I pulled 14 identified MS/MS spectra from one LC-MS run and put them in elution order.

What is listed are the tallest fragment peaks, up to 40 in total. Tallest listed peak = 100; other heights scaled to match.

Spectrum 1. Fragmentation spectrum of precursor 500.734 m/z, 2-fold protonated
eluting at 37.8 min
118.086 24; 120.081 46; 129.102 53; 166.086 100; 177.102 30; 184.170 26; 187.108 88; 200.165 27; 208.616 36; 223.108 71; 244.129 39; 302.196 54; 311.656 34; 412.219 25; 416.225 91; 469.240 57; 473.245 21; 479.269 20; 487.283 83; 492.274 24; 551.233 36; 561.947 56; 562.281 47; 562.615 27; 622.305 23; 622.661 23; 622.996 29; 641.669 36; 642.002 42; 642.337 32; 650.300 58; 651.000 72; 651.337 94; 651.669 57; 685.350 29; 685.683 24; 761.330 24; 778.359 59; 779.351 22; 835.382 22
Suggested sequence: GQNHNVQGF
Confidence: 0.98
PTMs: none | Formula: C42H61N15O14 | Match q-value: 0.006 | Source protein: DAZ-associated protein 1 (DAZAP1, Q96EP5) | Precursor neutral mass: 999.453 Da
Peak annotations:
118.086 24 <?>; 120.081 46 <F immonium>; 129.102 53 <?>; 166.086 100 <y1>; 177.102 30 <?>; 184.170 26 <?>; 187.108 88 <?>; 200.165 27 <?>; 208.616 36 <?>; 223.108 71 <y2>; 244.129 39 <?>; 302.196 54 <?>; 311.656 34 <?>; 412.219 25 <?>; 416.225 91 <?>; 469.240 57 <?>; 473.245 21 <?>; 479.269 20 <?>; 487.283 83 <?>; 492.274 24 <?>; 551.233 36 <b5>; 561.947 56 <?>; 562.281 47 <?>; 562.615 27 <?>; 622.305 23 <a6>; 622.661 23 <?>; 622.996 29 <?>; 641.669 36 <?>; 642.002 42 <?>; 642.337 32 <?>; 650.300 58 <b6>; 651.000 72 <?>; 651.337 94 <?>; 651.669 57 <?>; 685.350 29 <?>; 685.683 24 <?>; 761.330 24 <b7-NH3>; 778.359 59 <b7>; 779.351 22 <?>; 835.382 22 <b8>

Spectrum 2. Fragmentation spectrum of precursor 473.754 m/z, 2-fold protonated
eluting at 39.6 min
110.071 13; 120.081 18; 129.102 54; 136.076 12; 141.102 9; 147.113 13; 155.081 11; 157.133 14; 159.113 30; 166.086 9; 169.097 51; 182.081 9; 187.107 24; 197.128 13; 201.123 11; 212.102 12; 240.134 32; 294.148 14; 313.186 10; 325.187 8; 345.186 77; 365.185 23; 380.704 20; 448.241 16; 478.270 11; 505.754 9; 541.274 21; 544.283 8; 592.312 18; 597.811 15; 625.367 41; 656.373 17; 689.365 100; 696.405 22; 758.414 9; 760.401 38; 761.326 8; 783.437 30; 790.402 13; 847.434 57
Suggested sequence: VSAPNIAM[Oxidation]K
Confidence: 0.99
PTMs: oxidation on M8 | Formula: C40H71N11O13S | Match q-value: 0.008 | Source protein: Nuclear pore complex protein Nup214 (NUP214, P35658) | Precursor neutral mass: 945.493 Da
Peak annotations:
110.071 13 <?>; 120.081 18 <?>; 129.102 54 <y1-H2O>; 136.076 12 <?>; 141.102 9 <?>; 147.113 13 <y1>; 155.081 11 <?>; 157.133 14 <?>; 159.113 30 <a2>; 166.086 9 <?>; 169.097 51 <b2-H2O>; 182.081 9 <?>; 187.107 24 <b2>; 197.128 13 <?>; 201.123 11 <?>; 212.102 12 <int PN>; 240.134 32 <b3-H2O>; 294.148 14 <y2>; 313.186 10 <y6-CH4SO++>; 325.187 8 <int PNI>; 345.186 77 <y6++>; 365.185 23 <y3>; 380.704 20 <y7++>; 448.241 16 <?>; 478.270 11 <y4>; 505.754 9 <?>; 541.274 21 <?>; 544.283 8 <?>; 592.312 18 <y5>; 597.811 15 <?>; 625.367 41 <y6-CH4SO>; 656.373 17 <?>; 689.365 100 <y6>; 696.405 22 <y7-CH4SO>; 758.414 9 <?>; 760.401 38 <y7>; 761.326 8 <?>; 783.437 30 <y8-CH4SO>; 790.402 13 <?>; 847.434 57 <y8>

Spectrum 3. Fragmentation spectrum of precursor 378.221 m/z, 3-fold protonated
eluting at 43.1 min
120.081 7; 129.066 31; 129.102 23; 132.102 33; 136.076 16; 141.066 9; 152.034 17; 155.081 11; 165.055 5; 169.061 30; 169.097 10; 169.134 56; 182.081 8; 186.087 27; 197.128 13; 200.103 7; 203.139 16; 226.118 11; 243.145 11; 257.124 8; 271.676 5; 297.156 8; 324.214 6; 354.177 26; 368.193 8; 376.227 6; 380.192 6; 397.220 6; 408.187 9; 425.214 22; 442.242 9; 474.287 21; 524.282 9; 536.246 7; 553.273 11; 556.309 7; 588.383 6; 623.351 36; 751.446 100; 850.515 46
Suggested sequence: GQPVKVRVSY
Confidence: 0.98
PTMs: none | Formula: C51H85N15O14 | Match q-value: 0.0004 | Source protein: Pre-mRNA-processing-splicing factor 8 (PRPF8, Q6P2Q9) | Precursor neutral mass: 1131.641 Da
Peak annotations:
120.081 7 <?>; 129.066 31 <?>; 129.102 23 <?>; 132.102 33 <?>; 136.076 16 <Y immonium>; 141.066 9 <?>; 152.034 17 <?>; 155.081 11 <?>; 165.055 5 <?>; 169.061 30 <b2-NH3>; 169.097 10 <?>; 169.134 56 <int PV-CO>; 182.081 8 <y1>; 186.087 27 <b2>; 197.128 13 <int PV>; 200.103 7 <?>; 203.139 16 <?>; 226.118 11 <int QP>; 243.145 11 <?>; 257.124 8 <?>; 271.676 5 <?>; 297.156 8 <?>; 324.214 6 <?>; 354.177 26 <?>; 368.193 8 <?>; 376.227 6 <y6++>; 380.192 6 <?>; 397.220 6 <?>; 408.187 9 <?>; 425.214 22 <?>; 442.242 9 <?>; 474.287 21 <y8++>; 524.282 9 <y4>; 536.246 7 <?>; 553.273 11 <?>; 556.309 7 <?>; 588.383 6 <?>; 623.351 36 <y5>; 751.446 100 <y6>; 850.515 46 <y7>

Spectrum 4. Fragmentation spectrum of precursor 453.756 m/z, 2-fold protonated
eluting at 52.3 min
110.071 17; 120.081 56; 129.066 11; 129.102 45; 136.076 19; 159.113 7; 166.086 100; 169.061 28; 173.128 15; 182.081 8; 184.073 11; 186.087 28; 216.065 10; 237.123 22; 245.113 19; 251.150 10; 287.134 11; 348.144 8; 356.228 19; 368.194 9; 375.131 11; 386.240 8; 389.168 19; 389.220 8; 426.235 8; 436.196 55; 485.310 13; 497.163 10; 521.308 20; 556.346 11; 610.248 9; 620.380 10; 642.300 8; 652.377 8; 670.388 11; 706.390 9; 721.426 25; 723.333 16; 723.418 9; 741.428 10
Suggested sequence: GQTVKGVAF
Confidence: 0.99
PTMs: none | Formula: C41H67N11O12 | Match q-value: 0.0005 | Source protein: Mannose-P-dolichol utilization defect 1 protein (MPDU1, O75352) | Precursor neutral mass: 905.497 Da
Peak annotations:
110.071 17 <?>; 120.081 56 <F immonium>; 129.066 11 <?>; 129.102 45 <?>; 136.076 19 <?>; 159.113 7 <?>; 166.086 100 <y1>; 169.061 28 <b2-NH3>; 173.128 15 <?>; 182.081 8 <?>; 184.073 11 <?>; 186.087 28 <b2>; 216.065 10 <?>; 237.123 22 <y2>; 245.113 19 <?>; 251.150 10 <?>; 287.134 11 <b3>; 348.144 8 <?>; 356.228 19 <int KGVA>; 368.194 9 <b4-H2O>; 375.131 11 <?>; 386.240 8 <int TVKG>; 389.168 19 <?>; 389.220 8 <?>; 426.235 8 <?>; 436.196 55 <?>; 485.310 13 <?>; 497.163 10 <?>; 521.308 20 <y5>; 556.346 11 <?>; 610.248 9 <?>; 620.380 10 <y6>; 642.300 8 <?>; 652.377 8 <b7-H2O>; 670.388 11 <b7>; 706.390 9 <?>; 721.426 25 <y7>; 723.333 16 <?>; 723.418 9 <b8-H2O>; 741.428 10 <b8>

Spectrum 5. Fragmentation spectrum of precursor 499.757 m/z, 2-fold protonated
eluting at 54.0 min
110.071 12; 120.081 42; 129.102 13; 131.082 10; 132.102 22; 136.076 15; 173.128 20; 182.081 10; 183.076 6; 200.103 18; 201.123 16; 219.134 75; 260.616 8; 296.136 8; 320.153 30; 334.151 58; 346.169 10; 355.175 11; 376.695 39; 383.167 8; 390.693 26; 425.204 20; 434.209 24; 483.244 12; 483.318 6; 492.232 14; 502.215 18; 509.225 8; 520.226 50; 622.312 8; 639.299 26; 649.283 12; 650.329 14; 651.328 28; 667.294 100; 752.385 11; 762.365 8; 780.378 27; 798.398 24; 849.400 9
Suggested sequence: SAHSHFISL
Confidence: 0.99
PTMs: none | Formula: C45H67N13O13 | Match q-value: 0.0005 | Source protein: AT-rich interactive domain-containing protein 2 (ARID2, Q68CP9) | Precursor neutral mass: 997.499 Da
Peak annotations:
110.071 12 <H immonium>; 120.081 42 <F immonium>; 129.102 13 <?>; 131.082 10 <a2>; 132.102 22 <y1>; 136.076 15 <?>; 173.128 20 <?>; 182.081 10 <?>; 183.076 6 <?>; 200.103 18 <?>; 201.123 16 <y2-H2O>; 219.134 75 <y2>; 260.616 8 <b5++>; 296.136 8 <b3>; 320.153 30 <?>; 334.151 58 <b6++>; 346.169 10 <?>; 355.175 11 <a4>; 376.695 39 <?>; 383.167 8 <b4>; 390.693 26 <b7++>; 425.204 20 <b8-H2O++>; 434.209 24 <b8++>; 483.244 12 <?>; 483.318 6 <?>; 492.232 14 <a5>; 502.215 18 <b5-H2O>; 509.225 8 <int HSHF>; 520.226 50 <b5>; 622.312 8 <?>; 639.299 26 <a6>; 649.283 12 <b6-H2O>; 650.329 14 <?>; 651.328 28 <?>; 667.294 100 <b6>; 752.385 11 <a7>; 762.365 8 <b7-H2O>; 780.378 27 <b7>; 798.398 24 <?>; 849.400 9 <b8-H2O>

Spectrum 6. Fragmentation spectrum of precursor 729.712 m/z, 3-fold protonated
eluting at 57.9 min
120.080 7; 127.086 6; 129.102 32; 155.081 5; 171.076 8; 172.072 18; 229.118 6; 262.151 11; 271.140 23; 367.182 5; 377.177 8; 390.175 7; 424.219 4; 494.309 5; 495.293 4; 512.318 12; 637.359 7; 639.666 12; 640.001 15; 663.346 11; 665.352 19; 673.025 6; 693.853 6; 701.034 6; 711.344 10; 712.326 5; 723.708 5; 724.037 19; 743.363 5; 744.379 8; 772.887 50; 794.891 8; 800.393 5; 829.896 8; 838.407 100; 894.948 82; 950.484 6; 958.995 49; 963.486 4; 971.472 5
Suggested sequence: NGVKIMGTSPLQIDRAEDRS
Confidence: 0.99
PTMs: none | Formula: C90H155N29O32S | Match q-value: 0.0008 | Source protein: Carbamoyl-phosphate synthase [ammonia], mitochondrial (CPS1, P31327) | Precursor neutral mass: 2186.114 Da
Peak annotations:
120.080 7 <?>; 127.086 6 <?>; 129.102 32 <?>; 155.081 5 <?>; 171.076 8 <?>; 172.072 18 <b2>; 229.118 6 <int ID>; 262.151 11 <y2>; 271.140 23 <b3>; 367.182 5 <y6++>; 377.177 8 <y3>; 390.175 7 <?>; 424.219 4 <?>; 494.309 5 <b5-H2O>; 495.293 4 <b5-NH3>; 512.318 12 <b5>; 637.359 7 <?>; 639.666 12 <y17+++>; 640.001 15 <y17+++ isotope>; 663.346 11 <?>; 665.352 19 <?>; 673.025 6 <?>; 693.853 6 <y12++>; 701.034 6 <?>; 711.344 10 <?>; 712.326 5 <?>; 723.708 5 <precursor-H2O+++>; 724.037 19 <precursor-NH3+++>; 743.363 5 <?>; 744.379 8 <y13++>; 772.887 50 <y14++>; 794.891 8 <?>; 800.393 5 <?>; 829.896 8 <y15-NH3++>; 838.407 100 <y15++>; 894.948 82 <y16++>; 950.484 6 <y17-NH3++>; 958.995 49 <y17++>; 963.486 4 <b18++>; 971.472 5 <?>

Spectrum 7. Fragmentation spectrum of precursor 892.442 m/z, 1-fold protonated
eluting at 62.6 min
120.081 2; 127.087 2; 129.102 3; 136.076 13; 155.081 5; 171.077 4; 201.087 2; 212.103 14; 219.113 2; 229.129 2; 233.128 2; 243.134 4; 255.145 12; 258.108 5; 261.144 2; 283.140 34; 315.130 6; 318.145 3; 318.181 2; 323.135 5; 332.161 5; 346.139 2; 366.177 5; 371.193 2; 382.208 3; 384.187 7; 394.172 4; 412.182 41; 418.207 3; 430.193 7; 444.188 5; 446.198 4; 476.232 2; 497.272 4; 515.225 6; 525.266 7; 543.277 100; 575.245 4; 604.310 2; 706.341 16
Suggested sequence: VSYPGGAEL
Confidence: 0.90
PTMs: none | Formula: C40H61N9O14 | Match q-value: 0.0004 | Source protein: Mucin-6 (MUC6, Q6W4X9) | Precursor neutral mass: 891.435 Da
Peak annotations:
120.081 2 <?>; 127.087 2 <?>; 129.102 3 <?>; 136.076 13 <Y immonium>; 155.081 5 <?>; 171.077 4 <?>; 201.087 2 <?>; 212.103 14 <int PGG>; 219.113 2 <?>; 229.129 2 <?>; 233.128 2 <?>; 243.134 4 <y2-H2O>; 255.145 12 <?>; 258.108 5 <int GAE>; 261.144 2 <y2>; 283.140 34 <int PGGA>; 315.130 6 <int GGAE>; 318.145 3 <int YPG>; 318.181 2 <?>; 323.135 5 <?>; 332.161 5 <?>; 346.139 2 <?>; 366.177 5 <?>; 371.193 2 <y4-H2O>; 382.208 3 <?>; 384.187 7 <?>; 394.172 4 <?>; 412.182 41 <int PGGAE>; 418.207 3 <?>; 430.193 7 <?>; 444.188 5 <?>; 446.198 4 <?>; 476.232 2 <?>; 497.272 4 <?>; 515.225 6 <?>; 525.266 7 <y6-H2O>; 543.277 100 <y6>; 575.245 4 <?>; 604.310 2 <?>; 706.341 16 <y7>

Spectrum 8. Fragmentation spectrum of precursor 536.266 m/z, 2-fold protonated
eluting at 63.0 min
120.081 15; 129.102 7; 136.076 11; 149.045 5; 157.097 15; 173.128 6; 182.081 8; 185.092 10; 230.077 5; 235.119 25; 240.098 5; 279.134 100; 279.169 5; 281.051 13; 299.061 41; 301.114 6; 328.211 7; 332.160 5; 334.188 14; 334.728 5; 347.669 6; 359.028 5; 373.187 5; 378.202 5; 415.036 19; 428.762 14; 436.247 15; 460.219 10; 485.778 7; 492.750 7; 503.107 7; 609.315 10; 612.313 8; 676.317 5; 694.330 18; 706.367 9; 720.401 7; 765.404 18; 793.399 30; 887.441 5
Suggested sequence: SPFQPHVPY
Confidence: 0.99
PTMs: none | Formula: C52H70N12O13 | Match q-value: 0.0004 | Source protein: Protein LSM14 homolog B (LSM14B, Q9BX40) | Precursor neutral mass: 1070.517 Da
Peak annotations:
120.081 15 <F immonium>; 129.102 7 <?>; 136.076 11 <Y immonium>; 149.045 5 <?>; 157.097 15 <a2>; 173.128 6 <?>; 182.081 8 <y1>; 185.092 10 <b2>; 230.077 5 <?>; 235.119 25 <int PH>; 240.098 5 <?>; 279.134 100 <y2>; 279.169 5 <?>; 281.051 13 <?>; 299.061 41 <?>; 301.114 6 <?>; 328.211 7 <?>; 332.160 5 <b3>; 334.188 14 <int PHV>; 334.728 5 <?>; 347.669 6 <b6++>; 359.028 5 <?>; 373.187 5 <int PFQ>; 378.202 5 <y3>; 415.036 19 <?>; 428.762 14 <?>; 436.247 15 <?>; 460.219 10 <b4>; 485.778 7 <?>; 492.750 7 <y8++>; 503.107 7 <?>; 609.315 10 <?>; 612.313 8 <y5>; 676.317 5 <b6-H2O>; 694.330 18 <b6>; 706.367 9 <int PFQPHV>; 720.401 7 <?>; 765.404 18 <a7>; 793.399 30 <b7>; 887.441 5 <y7>

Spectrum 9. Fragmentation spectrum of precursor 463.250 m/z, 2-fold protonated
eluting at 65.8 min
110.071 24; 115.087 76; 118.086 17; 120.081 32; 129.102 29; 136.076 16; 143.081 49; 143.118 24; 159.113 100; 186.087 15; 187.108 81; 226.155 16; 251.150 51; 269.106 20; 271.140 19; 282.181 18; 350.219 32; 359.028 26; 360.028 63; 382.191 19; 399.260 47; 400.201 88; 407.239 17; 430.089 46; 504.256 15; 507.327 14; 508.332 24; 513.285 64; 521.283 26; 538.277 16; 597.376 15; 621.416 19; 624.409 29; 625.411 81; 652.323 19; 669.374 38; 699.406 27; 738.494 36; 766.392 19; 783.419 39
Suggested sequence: AANGVIHML
Confidence: 0.99
PTMs: none | Formula: C40H68N12O11S | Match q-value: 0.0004 | Source protein: Stabilin-1 (STAB1, Q9NY15) | Precursor neutral mass: 924.485 Da
Peak annotations:
110.071 24 <H immonium>; 115.087 76 <a2>; 118.086 17 <?>; 120.081 32 <?>; 129.102 29 <?>; 136.076 16 <?>; 143.081 49 <b2>; 143.118 24 <?>; 159.113 100 <?>; 186.087 15 <?>; 187.108 81 <?>; 226.155 16 <?>; 251.150 51 <?>; 269.106 20 <?>; 271.140 19 <int NGV>; 282.181 18 <?>; 350.219 32 <int VIH>; 359.028 26 <?>; 360.028 63 <?>; 382.191 19 <y3-H2O>; 399.260 47 <?>; 400.201 88 <y3>; 407.239 17 <int GVIH>; 430.089 46 <?>; 504.256 15 <?>; 507.327 14 <?>; 508.332 24 <?>; 513.285 64 <y4>; 521.283 26 <?>; 538.277 16 <?>; 597.376 15 <?>; 621.416 19 <?>; 624.409 29 <?>; 625.411 81 <?>; 652.323 19 <?>; 669.374 38 <y6>; 699.406 27 <?>; 738.494 36 <?>; 766.392 19 <y7-NH3>; 783.419 39 <y7>

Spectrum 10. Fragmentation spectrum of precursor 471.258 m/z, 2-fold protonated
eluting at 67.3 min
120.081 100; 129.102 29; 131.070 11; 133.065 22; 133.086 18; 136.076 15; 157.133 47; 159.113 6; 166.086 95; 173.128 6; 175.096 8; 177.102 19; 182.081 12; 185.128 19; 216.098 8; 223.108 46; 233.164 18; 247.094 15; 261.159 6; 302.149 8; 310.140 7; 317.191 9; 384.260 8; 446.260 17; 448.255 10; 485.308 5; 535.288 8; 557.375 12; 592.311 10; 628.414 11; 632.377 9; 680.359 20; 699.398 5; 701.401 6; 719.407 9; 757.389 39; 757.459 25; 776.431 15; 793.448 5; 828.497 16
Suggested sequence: ALKATFSGF
Confidence: 0.99
PTMs: none | Formula: C45H68N10O12 | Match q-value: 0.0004 | Precursor neutral mass: 940.501 Da
Peak annotations:
120.081 100 <F immonium>; 129.102 29 <?>; 131.070 11 <?>; 133.065 22 <?>; 133.086 18 <?>; 136.076 15 <?>; 157.133 47 <a2>; 159.113 6 <?>; 166.086 95 <y1>; 173.128 6 <?>; 175.096 8 <?>; 177.102 19 <?>; 182.081 12 <?>; 185.128 19 <b2>; 216.098 8 <?>; 223.108 46 <y2>; 233.164 18 <?>; 247.094 15 <?>; 261.159 6 <?>; 302.149 8 <?>; 310.140 7 <y3>; 317.191 9 <?>; 384.260 8 <b4>; 446.260 17 <?>; 448.255 10 <int KATF>; 485.308 5 <b5>; 535.288 8 <?>; 557.375 12 <?>; 592.311 10 <?>; 628.414 11 <?>; 632.377 9 <b6>; 680.359 20 <?>; 699.398 5 <?>; 701.401 6 <b7-H2O>; 719.407 9 <b7>; 757.389 39 <y7>; 757.459 25 <?>; 776.431 15 <b8>; 793.448 5 <?>; 828.497 16 <?>

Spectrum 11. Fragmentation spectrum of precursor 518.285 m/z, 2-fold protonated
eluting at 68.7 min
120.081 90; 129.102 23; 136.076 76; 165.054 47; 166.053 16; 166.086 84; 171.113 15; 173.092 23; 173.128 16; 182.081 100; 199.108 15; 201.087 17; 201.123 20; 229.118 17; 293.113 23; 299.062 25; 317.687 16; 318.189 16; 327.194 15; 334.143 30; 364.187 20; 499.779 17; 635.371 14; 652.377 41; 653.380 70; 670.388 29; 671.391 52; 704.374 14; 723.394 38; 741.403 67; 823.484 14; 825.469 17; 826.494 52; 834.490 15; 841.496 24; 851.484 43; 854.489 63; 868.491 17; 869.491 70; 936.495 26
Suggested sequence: VPRPGFSLY
Confidence: 0.90
PTMs: none | Formula: C50H74N12O12 | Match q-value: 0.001 | Source protein: Tyrosine aminotransferase (TAT, P17735) | Precursor neutral mass: 1034.555 Da
Peak annotations:
120.081 90 <F immonium>; 129.102 23 <?>; 136.076 76 <Y immonium>; 165.054 47 <?>; 166.053 16 <?>; 166.086 84 <?>; 171.113 15 <?>; 173.092 23 <?>; 173.128 16 <?>; 182.081 100 <y1>; 199.108 15 <?>; 201.087 17 <?>; 201.123 20 <?>; 229.118 17 <?>; 293.113 23 <?>; 299.062 25 <?>; 317.687 16 <?>; 318.189 16 <?>; 327.194 15 <?>; 334.143 30 <?>; 364.187 20 <y3-H2O>; 499.779 17 <?>; 635.371 14 <?>; 652.377 41 <?>; 653.380 70 <?>; 670.388 29 <?>; 671.391 52 <?>; 704.374 14 <?>; 723.394 38 <b7-H2O>; 741.403 67 <b7>; 823.484 14 <?>; 825.469 17 <?>; 826.494 52 <a8>; 834.490 15 <?>; 841.496 24 <?>; 851.484 43 <?>; 854.489 63 <b8>; 868.491 17 <?>; 869.491 70 <?>; 936.495 26 <y8>

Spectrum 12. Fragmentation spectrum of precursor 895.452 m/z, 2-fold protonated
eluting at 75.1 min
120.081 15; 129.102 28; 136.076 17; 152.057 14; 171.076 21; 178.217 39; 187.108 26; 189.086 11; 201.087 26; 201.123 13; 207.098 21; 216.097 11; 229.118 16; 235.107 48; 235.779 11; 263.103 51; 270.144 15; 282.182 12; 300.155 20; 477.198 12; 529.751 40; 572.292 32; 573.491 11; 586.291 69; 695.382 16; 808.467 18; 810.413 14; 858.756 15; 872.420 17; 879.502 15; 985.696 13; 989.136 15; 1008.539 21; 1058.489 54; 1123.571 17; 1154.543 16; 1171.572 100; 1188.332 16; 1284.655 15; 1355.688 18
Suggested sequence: DFVDPNKQNLIAEVST
Confidence: 0.90
PTMs: none | Formula: C78H124N20O28 | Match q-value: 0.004 | Source protein: Carbamoyl-phosphate synthase [ammonia], mitochondrial (CPS1, P31327) | Precursor neutral mass: 1788.889 Da
Peak annotations:
120.081 15 <F immonium>; 129.102 28 <?>; 136.076 17 <?>; 152.057 14 <?>; 171.076 21 <?>; 178.217 39 <?>; 187.108 26 <int VS>; 189.086 11 <y2-H2O>; 201.087 26 <int AE>; 201.123 13 <int EV-CO>; 207.098 21 <y2>; 216.097 11 <?>; 229.118 16 <int EV>; 235.107 48 <a2>; 235.779 11 <?>; 263.103 51 <b2>; 270.144 15 <?>; 282.182 12 <?>; 300.155 20 <int AEV>; 477.198 12 <b4>; 529.751 40 <b9++>; 572.292 32 <?>; 573.491 11 <?>; 586.291 69 <b10++>; 695.382 16 <int PNKQNL>; 808.467 18 <?>; 810.413 14 <?>; 858.756 15 <?>; 872.420 17 <?>; 879.502 15 <?>; 985.696 13 <?>; 989.136 15 <?>; 1008.539 21 <?>; 1058.489 54 <b9>; 1123.571 17 <?>; 1154.543 16 <b10-NH3>; 1171.572 100 <b10>; 1188.332 16 <?>; 1284.655 15 <b11>; 1355.688 18 <b12>

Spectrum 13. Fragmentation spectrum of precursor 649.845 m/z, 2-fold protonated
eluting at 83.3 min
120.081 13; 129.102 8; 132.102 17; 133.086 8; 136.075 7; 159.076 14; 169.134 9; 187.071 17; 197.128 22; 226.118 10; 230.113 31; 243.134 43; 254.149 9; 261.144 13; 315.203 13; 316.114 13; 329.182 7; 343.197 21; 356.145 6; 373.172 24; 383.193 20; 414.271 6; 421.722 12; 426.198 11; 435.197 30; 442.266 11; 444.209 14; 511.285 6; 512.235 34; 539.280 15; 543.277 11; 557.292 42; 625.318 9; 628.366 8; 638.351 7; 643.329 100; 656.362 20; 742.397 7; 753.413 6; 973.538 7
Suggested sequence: TGAIVDVPVGEEL
Confidence: 0.99
PTMs: none | Formula: C57H95N13O21 | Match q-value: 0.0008 | Source protein: ATP synthase F(1) complex subunit alpha, mitochondrial (ATP5F1A, P25705) | Precursor neutral mass: 1297.675 Da
Peak annotations:
120.081 13 <?>; 129.102 8 <?>; 132.102 17 <y1>; 133.086 8 <?>; 136.075 7 <?>; 159.076 14 <b2>; 169.134 9 <int VP-CO>; 187.071 17 <int GE>; 197.128 22 <int VP>; 226.118 10 <?>; 230.113 31 <b3>; 243.134 43 <y2-H2O>; 254.149 9 <int PVG>; 261.144 13 <y2>; 315.203 13 <a4>; 316.114 13 <int GEE>; 329.182 7 <?>; 343.197 21 <b4>; 356.145 6 <?>; 373.172 24 <?>; 383.193 20 <int PVGE>; 414.271 6 <a5>; 421.722 12 <?>; 426.198 11 <?>; 435.197 30 <?>; 442.266 11 <b5>; 444.209 14 <?>; 511.285 6 <?>; 512.235 34 <int PVGEE>; 539.280 15 <b6-H2O>; 543.277 11 <?>; 557.292 42 <b6>; 625.318 9 <y6-H2O>; 628.366 8 <a7>; 638.351 7 <b7-H2O>; 643.329 100 <y6>; 656.362 20 <b7>; 742.397 7 <y7>; 753.413 6 <b8>; 973.538 7 <?>

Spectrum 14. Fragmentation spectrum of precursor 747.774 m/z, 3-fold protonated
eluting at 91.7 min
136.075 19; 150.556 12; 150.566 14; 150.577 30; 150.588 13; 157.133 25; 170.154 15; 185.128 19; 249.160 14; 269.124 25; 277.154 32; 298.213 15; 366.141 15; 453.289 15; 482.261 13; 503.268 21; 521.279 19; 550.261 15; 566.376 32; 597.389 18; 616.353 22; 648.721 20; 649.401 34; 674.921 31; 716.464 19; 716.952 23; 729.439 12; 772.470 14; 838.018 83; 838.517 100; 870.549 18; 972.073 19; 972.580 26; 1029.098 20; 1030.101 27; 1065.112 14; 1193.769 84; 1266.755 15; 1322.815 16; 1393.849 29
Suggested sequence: IAGGPGNPALAEPLIQNVRKIL
Confidence: 0.90
PTMs: none | Formula: C101H173N29O28 | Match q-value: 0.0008 | Source protein: Carbamoyl-phosphate synthase [ammonia], mitochondrial (CPS1, P31327) | Precursor neutral mass: 2240.300 Da
Peak annotations:
136.075 19 <?>; 150.556 12 <?>; 150.566 14 <?>; 150.577 30 <?>; 150.588 13 <?>; 157.133 25 <a2>; 170.154 15 <?>; 185.128 19 <b2>; 249.160 14 <?>; 269.124 25 <int PGN>; 277.154 32 <?>; 298.213 15 <?>; 366.141 15 <?>; 453.289 15 <?>; 482.261 13 <int PALAE>; 503.268 21 <?>; 521.279 19 <?>; 550.261 15 <b7-NH3>; 566.376 32 <?>; 597.389 18 <y10++>; 616.353 22 <?>; 648.721 20 <?>; 649.401 34 <?>; 674.921 31 <?>; 716.464 19 <?>; 716.952 23 <?>; 729.439 12 <?>; 772.470 14 <?>; 838.018 83 <y15++>; 838.517 100 <y15++ isotope>; 870.549 18 <y7>; 972.073 19 <y18++>; 972.580 26 <y18++ isotope>; 1029.098 20 <y20++>; 1030.101 27 <?>; 1065.112 14 <?>; 1193.769 84 <y10>; 1266.755 15 <?>; 1322.815 16 <y11>; 1393.849 29 <y12>

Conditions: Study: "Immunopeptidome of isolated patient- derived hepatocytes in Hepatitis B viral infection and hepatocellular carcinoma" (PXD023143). Origin (species): Homo sapiens. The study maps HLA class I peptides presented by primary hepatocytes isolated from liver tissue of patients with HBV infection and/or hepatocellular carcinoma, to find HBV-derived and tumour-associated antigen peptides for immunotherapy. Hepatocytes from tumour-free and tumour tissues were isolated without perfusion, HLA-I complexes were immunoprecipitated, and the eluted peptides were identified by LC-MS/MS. The sample: extract: HLA-I bound peptides (immunoprecipitation). Take into account that no protease digestion was applied to these peptides. How were the spectra acquired? On Orbitrap Fusion Lumos, using HCD.